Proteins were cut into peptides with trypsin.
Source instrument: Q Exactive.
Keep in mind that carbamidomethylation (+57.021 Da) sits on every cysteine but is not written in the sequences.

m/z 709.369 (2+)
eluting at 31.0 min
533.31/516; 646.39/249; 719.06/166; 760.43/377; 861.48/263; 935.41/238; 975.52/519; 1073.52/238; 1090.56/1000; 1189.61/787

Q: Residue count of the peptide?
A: 13 residues in total.

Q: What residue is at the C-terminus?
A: Arginine, symbol R.

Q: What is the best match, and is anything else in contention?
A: VEVDNTNLTVTGR [99%]

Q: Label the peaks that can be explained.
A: y11 at 1189.61 | y9 at 975.52 | y5 at 533.31 | y7 at 760.43 | y8 at 861.48 | y6 at 646.39 | y10-NH3 at 1073.52

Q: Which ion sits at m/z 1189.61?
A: The peak at m/z 1189.61 belongs to y11, i.e. the last 11 residues (VDNTNLTVTGR), charge 1+.

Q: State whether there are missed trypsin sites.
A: No missed cleavages.

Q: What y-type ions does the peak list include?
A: y5, y6, y7, y8, y9 and y11.